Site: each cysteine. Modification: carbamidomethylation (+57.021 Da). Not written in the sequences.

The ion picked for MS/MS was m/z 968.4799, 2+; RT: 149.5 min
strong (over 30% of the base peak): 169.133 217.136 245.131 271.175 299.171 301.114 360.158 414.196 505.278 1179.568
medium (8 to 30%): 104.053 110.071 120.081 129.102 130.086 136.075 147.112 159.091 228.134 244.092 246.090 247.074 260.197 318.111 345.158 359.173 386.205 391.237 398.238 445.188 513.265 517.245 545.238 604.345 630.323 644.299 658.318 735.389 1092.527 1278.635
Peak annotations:
| m/z | ion |
|---|---|
| 147.112 | y1 +K |
| 260.197 | y2 +I |
| 391.237 | y3 +M |
| 505.278 | y4 +N |
| 604.345 | y5 +V |
| 735.389 | y6 +M |
| 1092.527 | y9 +DEI |
| 1179.568 | y10 +S |
| 1278.635 | y11 +V |
| 245.131 | b2 +IM |
| 360.158 | b3 +D |
| 545.238 | b6 +AGG |
| 658.318 | b7 +L |
| 129.102 | y1-H2O |
| 130.086 | y1-NH3 |
| 217.136 | a2 |
| 517.245 | a6 |
| 630.323 | a7 |
| 228.134 | int GGL |
| 244.092 | int DAG |
| 246.090 | int NM |
| 247.074 | int MD |
| 299.171 | int AGGL |
| 301.114 | int DAGG |
| 318.111 | int MDA |
| 345.158 | int MVN |
| 359.173 | int NMI |
| 445.188 | int SDEI |
| 104.053 | imm M |
Best candidate: IMDAGGLVSDEIMVNMIK
Probability: 0.99
Other candidates: none
Error: -3.3 ppm; Intensity explained: 72%; Bond coverage: 12 of 17; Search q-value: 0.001; Protein match: Adenylate kinase (ADK1, A0AAV5QXF8)

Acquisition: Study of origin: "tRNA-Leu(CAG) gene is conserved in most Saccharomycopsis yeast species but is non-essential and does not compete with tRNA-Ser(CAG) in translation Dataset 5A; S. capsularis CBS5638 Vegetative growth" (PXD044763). The sample under study is from Saccharomycopsis capsularis. Digested with trypsin. The fragmentation method was HCD, and the measurements were made on Q Exactive.